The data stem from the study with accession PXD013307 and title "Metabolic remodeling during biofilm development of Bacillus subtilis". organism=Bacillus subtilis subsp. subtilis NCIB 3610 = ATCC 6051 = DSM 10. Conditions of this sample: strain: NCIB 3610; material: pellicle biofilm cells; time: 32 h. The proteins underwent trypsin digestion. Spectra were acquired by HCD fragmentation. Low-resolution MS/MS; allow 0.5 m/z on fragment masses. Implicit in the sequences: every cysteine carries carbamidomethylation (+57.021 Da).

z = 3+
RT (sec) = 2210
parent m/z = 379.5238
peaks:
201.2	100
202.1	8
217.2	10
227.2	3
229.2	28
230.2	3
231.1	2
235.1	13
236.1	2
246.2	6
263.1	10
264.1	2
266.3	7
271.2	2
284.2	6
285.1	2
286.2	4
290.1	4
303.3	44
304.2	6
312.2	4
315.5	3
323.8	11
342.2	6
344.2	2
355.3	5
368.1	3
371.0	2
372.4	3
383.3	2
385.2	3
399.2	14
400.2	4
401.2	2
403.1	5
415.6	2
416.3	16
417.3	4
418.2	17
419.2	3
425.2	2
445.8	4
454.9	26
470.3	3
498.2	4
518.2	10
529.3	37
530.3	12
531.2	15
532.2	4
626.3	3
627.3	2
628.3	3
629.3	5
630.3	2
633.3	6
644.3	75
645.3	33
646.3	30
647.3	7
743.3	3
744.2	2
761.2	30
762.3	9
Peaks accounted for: 303.3 = y2 +RK, 418.2 = y3 +D, 531.2 = y4 +I, 266.3 = y4 2+, 323.8 = y5 2+ +D, 761.2 = y6 +D, 454.9 = y7 2+ +F, 229.2 = b2 +DI, 201.2 = a2, 419.2 = y3 13C, 532.2 = y4 13C, 762.3 = y6 13C
Best hit: DIFDDIDRK (prob. 0.99)
Modifications: none
Mass error: -1.2 ppm
Bonds covered: 6 of 8
Protein match: Putative lipoprotein YvcA (yvcA, O06965)
Position in protein: 170-178
Species: Bacillus subtilis
Measured neutral mass: 1135.550 Da
Order not shown by the fragments: D1-I2, R8-K9